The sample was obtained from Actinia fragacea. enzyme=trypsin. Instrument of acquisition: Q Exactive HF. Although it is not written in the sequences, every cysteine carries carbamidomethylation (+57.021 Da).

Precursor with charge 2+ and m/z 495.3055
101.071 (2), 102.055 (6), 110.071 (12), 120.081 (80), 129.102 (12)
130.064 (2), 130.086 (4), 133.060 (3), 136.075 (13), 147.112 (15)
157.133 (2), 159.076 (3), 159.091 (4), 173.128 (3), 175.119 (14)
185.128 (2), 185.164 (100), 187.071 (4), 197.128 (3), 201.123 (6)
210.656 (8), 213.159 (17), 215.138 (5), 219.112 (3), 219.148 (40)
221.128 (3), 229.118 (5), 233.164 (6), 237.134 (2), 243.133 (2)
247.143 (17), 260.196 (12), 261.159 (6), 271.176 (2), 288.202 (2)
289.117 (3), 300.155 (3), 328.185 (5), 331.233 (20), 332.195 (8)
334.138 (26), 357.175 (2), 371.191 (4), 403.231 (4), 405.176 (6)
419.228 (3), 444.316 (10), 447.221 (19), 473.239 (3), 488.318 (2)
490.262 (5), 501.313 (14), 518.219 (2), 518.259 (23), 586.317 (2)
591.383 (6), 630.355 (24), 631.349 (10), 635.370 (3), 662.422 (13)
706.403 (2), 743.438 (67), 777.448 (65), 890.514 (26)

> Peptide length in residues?
The peptide has 9 residues.

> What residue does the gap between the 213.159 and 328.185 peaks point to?
The spacing of 115.026 matches aspartate (D), whose residue mass is 115.027.

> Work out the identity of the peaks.
  185.164 a2
  120.081 imm(F)
  777.448 y7
  334.138 internal-DAF
  331.233 y3
  447.221 internal-IDAF
  213.159 b2
  147.112 y1
  662.422 y6
  129.102 y1-H2O
  260.196 y2
  444.316 y4
  332.195 internal-AFI
  233.164 internal-FI-CO
  261.159 internal-FI
  591.383 y5
  201.123 internal-ID-CO
  328.185 b3
  229.118 internal-ID
  187.071 internal-DA
  130.086 y1-NH3
  403.231 internal-AFIA
  300.155 internal-IDA
  159.076 internal-DA-CO
  219.112 internal-AF
  185.128 internal-IA
  157.133 internal-IA-CO

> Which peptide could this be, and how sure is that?
VIDAFIALK (0.99)